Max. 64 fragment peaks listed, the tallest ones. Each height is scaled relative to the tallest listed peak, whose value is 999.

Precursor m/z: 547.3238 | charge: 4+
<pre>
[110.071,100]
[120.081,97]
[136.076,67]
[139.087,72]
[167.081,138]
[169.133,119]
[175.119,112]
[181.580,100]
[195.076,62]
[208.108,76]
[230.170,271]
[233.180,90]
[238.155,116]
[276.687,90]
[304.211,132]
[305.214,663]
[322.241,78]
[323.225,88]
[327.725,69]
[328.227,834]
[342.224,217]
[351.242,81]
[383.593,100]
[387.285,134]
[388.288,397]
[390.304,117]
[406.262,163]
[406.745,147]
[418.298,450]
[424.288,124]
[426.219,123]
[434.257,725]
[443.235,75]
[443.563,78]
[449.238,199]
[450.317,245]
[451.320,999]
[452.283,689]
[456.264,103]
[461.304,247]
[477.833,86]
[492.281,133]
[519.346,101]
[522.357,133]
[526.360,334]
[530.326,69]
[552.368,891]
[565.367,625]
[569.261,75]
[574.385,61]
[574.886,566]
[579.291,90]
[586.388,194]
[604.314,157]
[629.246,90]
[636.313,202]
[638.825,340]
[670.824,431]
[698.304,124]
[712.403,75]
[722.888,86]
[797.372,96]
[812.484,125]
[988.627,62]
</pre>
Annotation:
451.320  y1
305.214  tag ion
574.886  y5++
418.298  b1
526.360  y4++
586.388  b3-H3PO4
522.357  y2
812.484  b5-H3PO4
390.304  a1
383.593  y5+++
477.833  y3++
351.242  y4+++
Peptide call: (tmtpro)-LVS(ph)PEQPPK(tmtpro)AK(tmtpro) [99%]
Modified residues: a TMTpro tag on the N-terminus, phosphorylation on S3, a TMTpro tag on K9 and a TMTpro tag on K11 | Mass error: -1.5 ppm | Neutral mass: 2185.266 Da | Residues whose order the peaks leave open: V2-Q6

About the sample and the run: The sample under study is from Homo sapiens. Organoids were sonicated and digested with trypsin on S-Traps, then labelled in five TMTpro 16-plexes with a pooled reference channel. Peptides were split for high-pH reverse-phase fractionation (8 fractions) and Fe-NTA phosphopeptide enrichment (5 fractions), then analysed on an Orbitrap Fusion Lumos. Conditions of this sample: material: cortical organoids. Protein digestion was performed with trypsin. MS instrument: Orbitrap Fusion Lumos | fragmentation: HCD.